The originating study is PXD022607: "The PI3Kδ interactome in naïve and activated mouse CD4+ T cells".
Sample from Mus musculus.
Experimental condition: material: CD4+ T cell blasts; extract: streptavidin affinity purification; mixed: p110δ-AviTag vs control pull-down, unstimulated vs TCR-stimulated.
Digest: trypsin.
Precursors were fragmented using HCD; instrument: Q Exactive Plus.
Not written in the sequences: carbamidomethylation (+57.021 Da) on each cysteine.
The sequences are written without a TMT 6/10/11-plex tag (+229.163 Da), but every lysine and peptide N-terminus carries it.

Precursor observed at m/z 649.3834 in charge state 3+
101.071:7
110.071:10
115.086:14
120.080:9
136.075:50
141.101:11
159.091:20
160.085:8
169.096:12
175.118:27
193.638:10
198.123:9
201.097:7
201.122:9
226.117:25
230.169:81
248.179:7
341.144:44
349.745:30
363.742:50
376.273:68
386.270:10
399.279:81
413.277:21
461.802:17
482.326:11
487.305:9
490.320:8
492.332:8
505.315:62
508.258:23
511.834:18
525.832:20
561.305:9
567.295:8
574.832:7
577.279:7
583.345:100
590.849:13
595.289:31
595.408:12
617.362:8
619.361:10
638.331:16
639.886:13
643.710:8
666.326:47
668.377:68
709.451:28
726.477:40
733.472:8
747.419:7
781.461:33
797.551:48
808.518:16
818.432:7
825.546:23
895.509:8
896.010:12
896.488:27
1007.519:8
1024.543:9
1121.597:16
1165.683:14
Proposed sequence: RILNVPQDLYEK (confidence 0.99)
Theoretical neutral mass: 1945.1402 Da | Precursor error: -6.1 ppm | Bonds covered: 9 of 11 | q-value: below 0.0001 | Source protein: Acetyl-CoA carboxylase 1 (Acaca, Q5SWU9) | Neutral mass: 1945.128 Da
Peak labels: y1 376.273; y2 505.315; y3 668.377; y4 781.461; y5 896.488; y6 1024.543; y7 1121.597; y7²⁺ 561.305; b1 386.270; b1²⁺ 193.638; b4 726.477; b4²⁺ 363.742; b5 825.546; b5²⁺ 413.277; b6²⁺ 461.802; b7²⁺ 525.832; b8 1165.683; b8²⁺ 583.345; b9²⁺ 639.886; y2-H2O 487.305; y6-NH3 1007.519; b2-NH3 482.326; b3-NH3 595.408; b4-NH3 709.451; b5-NH3 808.518; b8-NH3²⁺ 574.832; a5 797.551; precursor-NH3³⁺ 643.710; internal PQ-CO 198.123; internal PQ 226.117; internal PQD 341.144; Q immonium 101.071; Y immonium 136.075; whole tag 230.169